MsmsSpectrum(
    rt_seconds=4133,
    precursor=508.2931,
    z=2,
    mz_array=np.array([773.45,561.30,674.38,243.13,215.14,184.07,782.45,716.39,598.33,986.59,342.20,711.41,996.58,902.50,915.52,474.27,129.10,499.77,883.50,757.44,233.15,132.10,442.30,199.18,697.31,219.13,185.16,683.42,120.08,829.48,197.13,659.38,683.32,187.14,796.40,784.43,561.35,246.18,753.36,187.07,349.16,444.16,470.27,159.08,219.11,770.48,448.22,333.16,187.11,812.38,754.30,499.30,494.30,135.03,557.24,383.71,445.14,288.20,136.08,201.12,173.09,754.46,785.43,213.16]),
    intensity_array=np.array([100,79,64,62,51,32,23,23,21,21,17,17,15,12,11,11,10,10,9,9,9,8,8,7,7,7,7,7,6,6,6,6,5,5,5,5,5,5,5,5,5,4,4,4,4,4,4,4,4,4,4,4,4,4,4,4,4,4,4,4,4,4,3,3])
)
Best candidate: LEVLSGERL, 0.50; or LEVISGERL, 0.50
I/L variants: identical fragment masses.
Measured neutral mass: 1014.572 Da
Peak identities (first sequence):
y7: 773.45
y5: 561.30
y6: 674.38
b2: 243.13
a2: 215.14
b3: 342.20
y8: 902.50
y4: 474.27
y1: 132.10
int(VL-CO): 185.16
int(GE): 187.07
int(GE-CO): 159.08
y2: 288.20
int(LS): 201.12
int(VL): 213.16

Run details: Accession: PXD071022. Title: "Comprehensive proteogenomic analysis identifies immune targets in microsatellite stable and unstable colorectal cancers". The sample originates from Homo sapiens. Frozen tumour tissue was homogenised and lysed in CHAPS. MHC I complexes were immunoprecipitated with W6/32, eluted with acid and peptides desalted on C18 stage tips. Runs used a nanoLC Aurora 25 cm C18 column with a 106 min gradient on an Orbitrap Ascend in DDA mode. Sample conditions: material: primary tumor tissue (colon); clinical group: colorectal adenocarcinoma; extract: HLA class I peptides (W6/32 immunoprecipitation). Protease treatment was omitted before the peptides were measured. What were the spectra measured on? Orbitrap Ascend.